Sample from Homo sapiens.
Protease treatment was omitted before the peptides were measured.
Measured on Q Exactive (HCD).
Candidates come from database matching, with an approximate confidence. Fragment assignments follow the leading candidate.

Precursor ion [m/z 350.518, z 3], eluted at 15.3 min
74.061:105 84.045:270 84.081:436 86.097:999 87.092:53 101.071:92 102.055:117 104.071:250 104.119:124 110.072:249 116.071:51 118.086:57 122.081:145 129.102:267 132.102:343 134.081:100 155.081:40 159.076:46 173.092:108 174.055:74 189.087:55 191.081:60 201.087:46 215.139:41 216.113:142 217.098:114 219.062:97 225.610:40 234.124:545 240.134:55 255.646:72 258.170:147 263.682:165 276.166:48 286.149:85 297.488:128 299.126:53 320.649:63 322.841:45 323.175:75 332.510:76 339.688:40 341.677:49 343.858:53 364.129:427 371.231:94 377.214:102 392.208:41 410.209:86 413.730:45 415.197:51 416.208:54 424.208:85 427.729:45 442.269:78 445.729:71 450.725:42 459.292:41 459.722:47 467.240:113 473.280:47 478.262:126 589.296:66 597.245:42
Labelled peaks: 132.102 [y1 +L]; 201.087 [b2 +AE]; 424.208 [b7^2]; 459.722 [b8^2 +A]; 467.240 [b4-H2O]; 234.124 [b4-H2O^2]; 415.197 [b7-H2O^2]; 450.725 [b8-H2O^2]; 173.092 [a2]; 84.045 [imm E-H2O]; 84.081 [imm K-NH3]; 86.097 [imm L/I]; 101.071 [imm Q]; 102.055 [imm E]
Candidate sequences:
* AERQKM(+15.99)SAL (prob. 80%)
* anything else (prob. 20%)
Precursor neutral mass: 1048.532 Da